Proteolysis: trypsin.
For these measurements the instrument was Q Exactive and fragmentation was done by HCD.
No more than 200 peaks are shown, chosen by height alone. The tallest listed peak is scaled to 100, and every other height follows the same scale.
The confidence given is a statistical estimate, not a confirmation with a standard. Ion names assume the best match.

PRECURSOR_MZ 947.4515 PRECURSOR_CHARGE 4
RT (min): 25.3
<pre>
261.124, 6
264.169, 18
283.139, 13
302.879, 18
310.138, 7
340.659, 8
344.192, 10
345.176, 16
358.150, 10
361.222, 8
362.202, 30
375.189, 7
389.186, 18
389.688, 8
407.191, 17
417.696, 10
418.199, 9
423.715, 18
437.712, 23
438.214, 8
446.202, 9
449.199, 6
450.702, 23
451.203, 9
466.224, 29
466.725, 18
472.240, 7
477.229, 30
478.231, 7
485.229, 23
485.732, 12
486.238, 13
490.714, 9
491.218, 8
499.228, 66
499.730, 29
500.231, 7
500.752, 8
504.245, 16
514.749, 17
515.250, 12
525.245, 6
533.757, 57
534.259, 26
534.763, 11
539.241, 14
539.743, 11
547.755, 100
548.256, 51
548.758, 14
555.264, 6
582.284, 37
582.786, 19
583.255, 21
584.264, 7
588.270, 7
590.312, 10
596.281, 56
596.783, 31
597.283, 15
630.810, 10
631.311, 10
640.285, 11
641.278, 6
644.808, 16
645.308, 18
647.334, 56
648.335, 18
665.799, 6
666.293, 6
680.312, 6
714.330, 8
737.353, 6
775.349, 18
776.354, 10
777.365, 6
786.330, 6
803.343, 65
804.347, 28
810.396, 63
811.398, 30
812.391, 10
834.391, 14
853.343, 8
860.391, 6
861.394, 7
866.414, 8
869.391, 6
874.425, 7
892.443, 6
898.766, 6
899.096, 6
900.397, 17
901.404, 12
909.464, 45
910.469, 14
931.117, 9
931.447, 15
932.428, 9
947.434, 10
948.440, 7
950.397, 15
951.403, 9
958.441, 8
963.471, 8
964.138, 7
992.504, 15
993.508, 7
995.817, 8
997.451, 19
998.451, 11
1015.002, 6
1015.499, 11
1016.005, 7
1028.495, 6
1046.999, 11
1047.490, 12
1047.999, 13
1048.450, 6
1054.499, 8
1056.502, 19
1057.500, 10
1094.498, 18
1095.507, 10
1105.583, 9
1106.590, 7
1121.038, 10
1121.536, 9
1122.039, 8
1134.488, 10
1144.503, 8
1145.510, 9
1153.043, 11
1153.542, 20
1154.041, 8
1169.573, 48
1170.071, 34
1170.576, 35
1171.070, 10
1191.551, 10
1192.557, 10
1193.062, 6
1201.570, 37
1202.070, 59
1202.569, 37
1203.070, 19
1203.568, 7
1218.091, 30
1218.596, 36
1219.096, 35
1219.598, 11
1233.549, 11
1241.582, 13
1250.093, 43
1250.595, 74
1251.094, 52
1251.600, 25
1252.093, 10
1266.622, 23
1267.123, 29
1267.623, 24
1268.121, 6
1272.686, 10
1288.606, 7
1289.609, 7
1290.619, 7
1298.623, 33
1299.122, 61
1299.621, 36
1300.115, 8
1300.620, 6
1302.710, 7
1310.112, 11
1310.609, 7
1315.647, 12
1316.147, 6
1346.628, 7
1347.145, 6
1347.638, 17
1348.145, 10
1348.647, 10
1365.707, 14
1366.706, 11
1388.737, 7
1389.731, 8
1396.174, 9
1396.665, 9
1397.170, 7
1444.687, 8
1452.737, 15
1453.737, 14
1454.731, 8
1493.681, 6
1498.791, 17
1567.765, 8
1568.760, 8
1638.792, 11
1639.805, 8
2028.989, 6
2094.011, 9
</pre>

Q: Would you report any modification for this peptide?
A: Yes. The peptide carries the following: oxidation on M27.

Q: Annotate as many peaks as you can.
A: 261.124 int LM(+15.99) | 283.139 int GPQ | 310.138 int PPD | 344.192 y3-H2O | 345.176 y3-NH3 | 358.150 int YGH | 362.202 y3 | 407.191 int PPPD | 446.202 b4 | 449.199 int YGLD | 450.702 b8++ | 451.203 b8++ M+1 | 477.229 y4 | 478.231 y4 M+1 | 490.714 b9-NH3++ | 491.218 b9-NH3++ M+1 | 499.228 b9++ | 499.730 b9++ M+1 | 500.231 b9++ M+2 | 504.245 int PPPPD | 539.241 b10-NH3++ | 539.743 b10-NH3++ M+1 | 547.755 b10++ | 548.256 b10++ M+1 | 548.758 b10++ M+2 | 590.312 y5 | 596.281 b11++ | 596.783 b11++ M+1 | 597.283 b11++ M+2 | 644.808 b12++ | 645.308 b12++ M+1 | 647.334 y6 | 648.335 y6 M+1 | 680.312 int PQYGHP | 775.349 a7 | 776.354 a7 M+1 | 803.343 b7 | 804.347 b7 M+1 | 810.396 y7 | 811.398 y7 M+1 | 892.443 y8-NH3 | 900.397 b8 | 901.404 b8 M+1 | 909.464 y8 | 910.469 y8 M+1 | 931.447 precursor-CH4SO++++ | 992.504 y9-CH4SO | 993.508 y9-CH4SO M+1 | 997.451 b9 | 998.451 b9 M+1 | 1015.002 y19-CH4SO++ | 1015.499 y19-CH4SO++ M+1 | 1016.005 y19-CH4SO++ M+2 | 1046.999 y19++ | 1056.502 y9 | 1057.500 y9 M+1 | 1094.498 b10 | 1095.507 b10 M+1 | 1105.583 y10-CH4SO | 1106.590 y10-CH4SO M+1 | 1121.038 y21-CH4SO++ | 1121.536 y21-CH4SO++ M+1 | 1122.039 y21-CH4SO++ M+2 | 1153.043 y21++ | 1153.542 y21++ M+1 | 1154.041 y21++ M+2 | 1169.573 y10 | 1170.576 y10 M+1 | 1191.551 b11 | 1192.557 y22-H2O++ | 1193.062 y22-H2O++ M+1 | 1201.570 y22++ | 1202.070 y22++ M+1 | 1202.569 y22++ M+2 | 1203.070 y22++ M+3 | 1218.091 y23-CH4SO++ | 1218.596 y23-CH4SO++ M+1 | 1219.096 y23-CH4SO++ M+2 | 1219.598 y23-CH4SO++ M+3 | 1241.582 y23-NH3++ | 1250.093 y23++ | 1250.595 y23++ M+1 | 1251.094 y23++ M+2 | 1251.600 y23++ M+3 | 1266.622 y24-CH4SO++ | 1267.123 y24-CH4SO++ M+1 | 1267.623 y24-CH4SO++ M+2 | 1268.121 y24-CH4SO++ M+3 | 1288.606 b12 | 1289.609 y24-H2O++ | 1298.623 y24++ | 1299.122 y24++ M+1 | 1299.621 y24++ M+2 | 1300.115 y24++ M+3 | 1365.707 y12 | 1366.706 y12 M+1 | 1388.737 y13-CH4SO | 1389.731 y13-CH4SO M+1 | 1452.737 y13 | 1453.737 y13 M+1 | 1454.731 y13 M+2 | 1567.765 y14 | 1568.760 y14 M+1 | 1638.792 y15 | 1639.805 y15 M+1 | 2028.989 y19-CH4SO

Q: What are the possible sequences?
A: YGPQYGHPPPPPPPPDYGPHADSPVLM(+15.99)VYGLDQSK, probability 0.99

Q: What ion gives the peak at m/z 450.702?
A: Peak m/z 450.702 -> b8++: the first 8 residues (YGPQYGHP), charge 2+.

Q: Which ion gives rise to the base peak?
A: Ion b10++ is the peak at m/z 547.755: the first 10 residues (YGPQYGHPPP), charge 2+.